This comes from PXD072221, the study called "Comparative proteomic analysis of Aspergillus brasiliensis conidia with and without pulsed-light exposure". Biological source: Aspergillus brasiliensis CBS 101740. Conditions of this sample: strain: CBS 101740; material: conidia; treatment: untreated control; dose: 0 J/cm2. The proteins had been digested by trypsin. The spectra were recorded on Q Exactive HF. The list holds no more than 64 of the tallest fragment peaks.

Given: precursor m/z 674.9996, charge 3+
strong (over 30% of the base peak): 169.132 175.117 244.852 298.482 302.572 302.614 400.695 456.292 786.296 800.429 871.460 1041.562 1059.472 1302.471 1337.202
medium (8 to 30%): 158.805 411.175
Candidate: C[+57.0215]HLNTC[+57.0215]PVGIATQDPALR
Estimated probability: 0.90
PTMs: carbamidomethylation on C1 and carbamidomethylation on C6 | Formula: C84H139N27O27S2 | Theoretical neutral mass: 2021.9775 Da | Precursor mass error: -0.3 ppm | Intensity explained: 50% | Bond coverage: 7 of 17 | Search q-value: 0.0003 | Protein match: Glutamate synthase [NADH] (ASPBRDRAFT_195651, A0A1L9UMR5) | Protein's organism: Aspergillus brasiliensis
Ions assigned: 175.117 y1; 411.175 b3; 456.292 y4; 786.296 b6; 800.429 y7; 871.460 y8; 1041.562 y10